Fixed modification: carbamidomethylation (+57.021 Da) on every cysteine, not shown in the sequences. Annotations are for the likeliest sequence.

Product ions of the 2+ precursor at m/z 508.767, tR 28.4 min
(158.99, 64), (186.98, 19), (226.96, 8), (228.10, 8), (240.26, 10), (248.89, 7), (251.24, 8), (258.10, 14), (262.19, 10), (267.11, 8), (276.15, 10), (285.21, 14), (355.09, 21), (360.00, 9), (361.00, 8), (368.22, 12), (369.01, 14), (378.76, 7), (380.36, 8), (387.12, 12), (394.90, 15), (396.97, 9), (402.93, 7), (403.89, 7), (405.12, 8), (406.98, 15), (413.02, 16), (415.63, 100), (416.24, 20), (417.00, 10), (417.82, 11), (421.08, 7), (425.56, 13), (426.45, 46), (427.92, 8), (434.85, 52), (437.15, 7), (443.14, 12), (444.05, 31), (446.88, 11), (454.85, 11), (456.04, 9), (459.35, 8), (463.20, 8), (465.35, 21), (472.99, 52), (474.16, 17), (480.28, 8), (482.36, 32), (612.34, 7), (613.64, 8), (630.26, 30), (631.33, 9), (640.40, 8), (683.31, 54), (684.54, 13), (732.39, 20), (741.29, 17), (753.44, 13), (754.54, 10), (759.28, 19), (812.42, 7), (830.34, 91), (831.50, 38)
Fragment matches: y2 +KE = 276.15, y3 +E = 405.12, y5 +KP = 630.26, y6 +E = 759.28, y6²⁺ = 380.36, y7 +A = 830.34, y7²⁺ = 415.63, y8²⁺ +V = 465.35, b2 +SV = 186.98, b3 +A = 258.10, b4 +E = 387.12, b7 +KPE = 741.29, y7-H2O = 812.42, b4-H2O = 369.01, a2 = 158.99, y5 13C = 631.33, y7 13C = 831.50
Interpretation: SVAEKPEKE (99%)
Modifications: none
Chemical formula: C43H73N11O17
Calculated mass: 1015.5186 Da
Cleavages seen: 6 of 8
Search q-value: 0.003
Residues the ladder does not order: K5-P6, K8-E9

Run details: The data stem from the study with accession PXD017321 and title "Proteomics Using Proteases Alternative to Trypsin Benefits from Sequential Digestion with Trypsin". Sampled organism(s): Schizosaccharomyces pombe OY26. The sample: strain: oy26; material: whole cell lysate; extract: in-gel digest with GluC. Proteins were digested with Glu-C. Acquired on LTQ Orbitrap Elite with CID. Fragment tolerance: 0.5 m/z.